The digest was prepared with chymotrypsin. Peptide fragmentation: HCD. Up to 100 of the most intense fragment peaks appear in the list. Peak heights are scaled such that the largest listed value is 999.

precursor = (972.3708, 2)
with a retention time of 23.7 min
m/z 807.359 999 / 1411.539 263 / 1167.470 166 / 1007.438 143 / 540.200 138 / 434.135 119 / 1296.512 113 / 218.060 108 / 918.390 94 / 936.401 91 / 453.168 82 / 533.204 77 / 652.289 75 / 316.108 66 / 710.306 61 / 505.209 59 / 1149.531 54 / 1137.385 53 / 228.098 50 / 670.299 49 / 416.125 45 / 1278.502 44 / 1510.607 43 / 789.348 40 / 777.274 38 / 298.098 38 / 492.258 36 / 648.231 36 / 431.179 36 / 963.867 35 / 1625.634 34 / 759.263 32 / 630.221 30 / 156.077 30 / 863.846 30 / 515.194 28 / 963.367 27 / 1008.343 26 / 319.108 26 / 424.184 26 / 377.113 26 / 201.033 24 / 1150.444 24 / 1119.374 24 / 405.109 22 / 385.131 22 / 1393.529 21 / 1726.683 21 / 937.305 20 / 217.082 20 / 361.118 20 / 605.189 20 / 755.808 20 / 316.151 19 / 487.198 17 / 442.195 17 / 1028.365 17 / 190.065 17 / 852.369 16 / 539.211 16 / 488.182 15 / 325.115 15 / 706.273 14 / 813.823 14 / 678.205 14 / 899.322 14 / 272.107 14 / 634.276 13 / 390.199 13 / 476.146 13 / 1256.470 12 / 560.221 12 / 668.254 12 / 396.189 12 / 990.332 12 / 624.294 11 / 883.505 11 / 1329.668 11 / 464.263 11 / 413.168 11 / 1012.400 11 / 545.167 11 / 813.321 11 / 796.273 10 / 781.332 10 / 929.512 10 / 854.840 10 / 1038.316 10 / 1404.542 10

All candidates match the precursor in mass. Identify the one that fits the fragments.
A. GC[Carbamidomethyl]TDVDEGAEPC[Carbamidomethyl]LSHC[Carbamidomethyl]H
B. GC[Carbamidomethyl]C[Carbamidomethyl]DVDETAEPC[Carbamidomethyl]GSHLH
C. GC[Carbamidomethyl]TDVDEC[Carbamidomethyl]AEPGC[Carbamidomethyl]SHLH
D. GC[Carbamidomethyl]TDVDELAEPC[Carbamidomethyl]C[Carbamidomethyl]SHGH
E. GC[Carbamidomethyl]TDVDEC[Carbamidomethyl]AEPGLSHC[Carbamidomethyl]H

(E)
Count of matched b and y ions: 21 for A, 11 for B, 24 for C, 17 for D and 28 for E.

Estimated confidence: 0.99
Labelled peaks: y1 156.077 | a2 190.065 | internal TD 217.082 | b2 218.060 | y2-H2O 298.098 | y2 316.108 | internal TDV 316.151 | b3 319.108 | internal EC[Carbamidomethyl]A 361.118 | internal C[Carbamidomethyl]TD 377.113 | internal SHC[Carbamidomethyl] 385.131 | internal DEC[Carbamidomethyl] 405.109 | b4-H2O 416.125 | internal TDVD 431.179 | b4 434.135 | y3 453.168 | internal DEC[Carbamidomethyl]A 476.146 | internal PGLSH 492.258 | a5 505.209 | b5-H2O 515.194 | b5 533.204 | y4 540.200 | b6-H2O 630.221 | b6 648.231 | internal PGLSHC[Carbamidomethyl] 652.289 | y12^2+ 706.273 | y6 710.306 | y13^2+ 755.808 | b7-H2O 759.263 | b7 777.274 | y7-H2O 789.348 | y7 807.359 | y14^2+ 813.321 | y14^2+ isotope 813.823 | y15-H2O^2+ 854.840 | y15^2+ 863.846 | y8-H2O 918.390 | y8 936.401 | b8 937.305 | p-H2O^2+ 963.367 | p-NH3^2+ 963.867 | b9-H2O 990.332 | y9 1007.438 | b9 1008.343 | b10-H2O 1119.374 | b10 1137.385 | y10 1167.470 | y11-H2O 1278.502 | y11 1296.512 | y12-H2O 1393.529 | b13 1404.542 | y12 1411.539 | y13 1510.607 | y14 1625.634 | y15 1726.683